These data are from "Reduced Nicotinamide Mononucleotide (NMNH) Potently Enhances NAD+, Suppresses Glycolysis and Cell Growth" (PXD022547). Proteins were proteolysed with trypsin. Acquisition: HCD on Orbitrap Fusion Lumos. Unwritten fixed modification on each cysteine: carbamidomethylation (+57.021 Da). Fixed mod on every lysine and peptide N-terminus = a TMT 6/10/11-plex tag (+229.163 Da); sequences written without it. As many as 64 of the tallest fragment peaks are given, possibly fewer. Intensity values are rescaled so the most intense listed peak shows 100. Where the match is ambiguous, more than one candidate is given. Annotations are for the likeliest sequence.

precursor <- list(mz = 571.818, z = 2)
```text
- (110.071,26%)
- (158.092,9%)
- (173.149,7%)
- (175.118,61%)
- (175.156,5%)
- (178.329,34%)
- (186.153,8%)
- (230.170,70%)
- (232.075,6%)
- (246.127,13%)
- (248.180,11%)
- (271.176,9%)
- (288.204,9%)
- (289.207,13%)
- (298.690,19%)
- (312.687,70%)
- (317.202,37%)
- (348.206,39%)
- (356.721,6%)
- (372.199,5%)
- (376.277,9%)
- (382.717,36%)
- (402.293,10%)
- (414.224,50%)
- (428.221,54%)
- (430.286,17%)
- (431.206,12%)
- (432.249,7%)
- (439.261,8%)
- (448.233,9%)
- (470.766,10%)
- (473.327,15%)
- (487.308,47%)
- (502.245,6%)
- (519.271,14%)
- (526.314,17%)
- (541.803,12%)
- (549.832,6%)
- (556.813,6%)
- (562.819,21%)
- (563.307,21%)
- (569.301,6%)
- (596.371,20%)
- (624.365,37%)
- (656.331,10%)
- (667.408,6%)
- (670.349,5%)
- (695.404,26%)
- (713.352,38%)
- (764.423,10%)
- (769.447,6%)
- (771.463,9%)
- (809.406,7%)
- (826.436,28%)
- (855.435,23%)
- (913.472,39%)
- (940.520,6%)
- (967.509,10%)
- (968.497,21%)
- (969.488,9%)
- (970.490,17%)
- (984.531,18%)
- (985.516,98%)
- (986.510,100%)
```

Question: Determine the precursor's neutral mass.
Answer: 1141.621 Da, i.e. (m/z − 1.00728) × 2.

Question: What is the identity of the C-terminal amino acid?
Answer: Residue: arginine (R).

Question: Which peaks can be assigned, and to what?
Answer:
m/z 110.071: H immonium
m/z 158.092: y_1-17
m/z 175.118: y_1
m/z 230.170: intact tag
m/z 232.075: AC internal
m/z 271.176: y_2-17
m/z 288.204: y_2
m/z 289.207: a_1
m/z 312.687: b_4^2
m/z 317.202: b_1
m/z 348.206: b_5^2
m/z 402.293: a_2
m/z 428.221: b_6^2
m/z 430.286: b_2
m/z 431.206: y_3-17
m/z 448.233: y_3
m/z 487.308: b_3
m/z 502.245: y_4-17
m/z 519.271: y_4
m/z 562.819: prec-18^2
m/z 563.307: prec-17^2
m/z 596.371: a_4
m/z 624.365: b_4
m/z 656.331: y_5
m/z 667.408: a_5
m/z 695.404: b_5
m/z 713.352: y_6
m/z 809.406: y_7-17
m/z 826.436: y_7
m/z 855.435: b_6

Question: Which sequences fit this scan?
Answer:
* SLGHACIR [confident]

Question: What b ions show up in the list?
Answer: b1, b2, b3, b4, b5 and b6.

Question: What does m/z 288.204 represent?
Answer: The annotation at m/z 288.204 is y_2, which stands for the last 2 residues (IR), charge 1+.